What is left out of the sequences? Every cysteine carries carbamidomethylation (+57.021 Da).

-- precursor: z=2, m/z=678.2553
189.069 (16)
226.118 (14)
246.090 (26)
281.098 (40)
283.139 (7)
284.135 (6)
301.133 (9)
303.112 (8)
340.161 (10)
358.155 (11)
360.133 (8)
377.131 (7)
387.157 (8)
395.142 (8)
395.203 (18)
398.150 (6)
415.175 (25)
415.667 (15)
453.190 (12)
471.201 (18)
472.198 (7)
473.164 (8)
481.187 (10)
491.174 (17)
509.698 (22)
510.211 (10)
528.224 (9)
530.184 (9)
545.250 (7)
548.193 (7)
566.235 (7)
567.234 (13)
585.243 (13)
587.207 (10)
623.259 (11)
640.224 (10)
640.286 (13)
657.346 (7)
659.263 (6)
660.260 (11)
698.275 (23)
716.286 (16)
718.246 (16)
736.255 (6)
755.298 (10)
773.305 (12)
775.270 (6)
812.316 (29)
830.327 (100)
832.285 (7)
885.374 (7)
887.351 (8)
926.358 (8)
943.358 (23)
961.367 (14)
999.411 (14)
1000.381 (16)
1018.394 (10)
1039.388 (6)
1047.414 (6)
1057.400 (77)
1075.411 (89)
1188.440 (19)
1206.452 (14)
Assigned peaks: 189.069 = GM internal, 226.118 = b(3), 246.090 = GGM internal, 281.098 = y(2), 283.139 = b(4), 303.112 = GGMG internal, 340.161 = b(5), 377.131 = y(4)-H2O, 395.142 = y(4), 453.190 = b(6)-H2O, 471.201 = b(6), 510.211 = b(7)-H2O, 528.224 = b(7), 567.234 = b(8)-H2O, 585.243 = b(8), 640.224 = y(7), 698.275 = b(9)-H2O, 716.286 = b(9), 755.298 = b(10)-H2O, 773.305 = b(10), 812.316 = b(11)-H2O, 830.327 = b(11), 943.358 = b(12)-H2O, 961.367 = b(12), 1000.381 = b(13)-H2O, 1018.394 = b(13), 1047.414 = a(14), 1057.400 = b(14)-H2O, 1075.411 = b(14), 1188.440 = b(15)-H2O, 1206.452 = b(15)
Best hit: GPAGGMGGMGGMGGMM, 0.95
PTMs: none; Chemical formula: C51H86N16O17S5; Calculated monoisotopic mass: 1354.4960 Da; Intensity explained: 67%; Cleavages seen: 13 of 15; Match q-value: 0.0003; Protein: Mitochondrial heat shock protein 60-like protein (CTHT_0006080, G0RYB3); Position in protein: 560-575; Protein's organism: Chaetomium thermophilum; Observed mass: 1354.496 Da

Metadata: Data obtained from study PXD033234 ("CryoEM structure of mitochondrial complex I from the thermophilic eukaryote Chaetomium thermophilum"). Sample species: Thermochaetoides thermophila. Sample conditions: material: purified mitochondrial complex I. Proteins were subjected to digestion with trypsin. Measured on Orbitrap Fusion Lumos (HCD).